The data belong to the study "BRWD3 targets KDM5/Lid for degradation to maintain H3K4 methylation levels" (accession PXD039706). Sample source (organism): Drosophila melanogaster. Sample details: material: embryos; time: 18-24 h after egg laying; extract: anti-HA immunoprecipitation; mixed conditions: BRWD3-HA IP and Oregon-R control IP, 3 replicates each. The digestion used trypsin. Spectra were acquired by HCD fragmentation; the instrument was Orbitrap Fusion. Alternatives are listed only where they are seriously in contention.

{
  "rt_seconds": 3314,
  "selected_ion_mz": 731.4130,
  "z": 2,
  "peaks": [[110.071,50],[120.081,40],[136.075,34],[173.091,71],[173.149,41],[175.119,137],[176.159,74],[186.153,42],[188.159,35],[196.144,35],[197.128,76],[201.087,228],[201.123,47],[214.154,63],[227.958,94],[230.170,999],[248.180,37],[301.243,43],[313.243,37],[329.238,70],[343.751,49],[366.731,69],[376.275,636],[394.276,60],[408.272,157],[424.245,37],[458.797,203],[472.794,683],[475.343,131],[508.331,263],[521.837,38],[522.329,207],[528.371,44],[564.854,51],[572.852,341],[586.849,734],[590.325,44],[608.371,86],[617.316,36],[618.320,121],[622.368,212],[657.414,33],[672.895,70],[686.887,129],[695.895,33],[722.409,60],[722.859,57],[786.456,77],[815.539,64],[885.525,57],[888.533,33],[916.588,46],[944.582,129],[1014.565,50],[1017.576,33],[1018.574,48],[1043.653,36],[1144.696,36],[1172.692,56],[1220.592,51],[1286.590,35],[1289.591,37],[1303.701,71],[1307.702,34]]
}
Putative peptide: [+229.1629]-VK[+229.1629]EEVEAEA 0.99
PTMs: a TMT 6/10/11-plex tag on the N-terminus and a TMT 6/10/11-plex tag on K2 | Formula: C58[13C]8H110N12[15N]2O22 | Calculated monoisotopic mass: 1460.8128 Da | Share of listed intensity explained: 48%
Peaks accounted for:
329.24 → b1 +[+229.1629]-V
815.54 → b3 +K[+229.1629]E
944.58 → b4 +E
472.79 → b4²⁺
1043.65 → b5 +V
522.33 → b5²⁺
1172.69 → b6 +E
586.85 → b6²⁺
622.37 → b7²⁺ +A
686.89 → b8²⁺ +E
201.09 → y2-H2O
301.24 → a1
916.59 → a4
1144.70 → a6
722.41 → parent-H2O²⁺
230.17 → intact tag